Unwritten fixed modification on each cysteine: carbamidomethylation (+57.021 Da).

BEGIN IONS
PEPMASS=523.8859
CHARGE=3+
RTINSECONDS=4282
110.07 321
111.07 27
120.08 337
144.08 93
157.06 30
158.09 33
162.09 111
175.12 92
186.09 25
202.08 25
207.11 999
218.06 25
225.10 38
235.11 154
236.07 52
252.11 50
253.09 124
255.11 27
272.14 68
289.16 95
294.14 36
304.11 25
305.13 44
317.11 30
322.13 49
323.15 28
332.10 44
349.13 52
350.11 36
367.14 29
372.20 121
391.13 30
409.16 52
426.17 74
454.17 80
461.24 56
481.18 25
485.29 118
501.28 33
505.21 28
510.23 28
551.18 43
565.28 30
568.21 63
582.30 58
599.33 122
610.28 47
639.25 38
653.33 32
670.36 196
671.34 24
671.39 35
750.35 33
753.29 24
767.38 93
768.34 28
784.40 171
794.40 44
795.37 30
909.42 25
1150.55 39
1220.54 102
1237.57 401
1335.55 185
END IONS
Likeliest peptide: SFSNDHNANLT[Phospho]NR (99%)
Mods: phosphorylation on T11; Calculated monoisotopic mass: 1568.6369 Da; Precursor mass error: -0.7 ppm; Bond coverage: 5 of 12
Fragment assignments: Imm-H 110.07, Imm-F 120.08, y1-NH3 158.09, y1 175.12, int SN 202.08, a2 207.11, int DH-CO 225.10, b2 235.11, int HN 252.11, int DH 253.09, y2-NH3 272.14, y2 289.16, a3 294.14, int SND 317.11, int HNA 323.15, y3-H3PO4 372.20, int SNDH 454.17, y8-H3PO4++ 461.24, y4-H3PO4 485.29, y8++ 510.23, y5-H3PO4 599.33, y6-H3PO4 670.36, y6 768.34, y7-H3PO4 784.40, y10-H3PO4 1150.55, y11-H3PO4 1237.57, y11 1335.55

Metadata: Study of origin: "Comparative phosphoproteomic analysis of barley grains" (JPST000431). Recorded for this sample: organism: Hordeum vulgare; material: seed embryo; extract: phosphopeptide enrichment (HAMMOC). Protease for the digest: trypsin. These spectra were measured on TripleTOF 5600.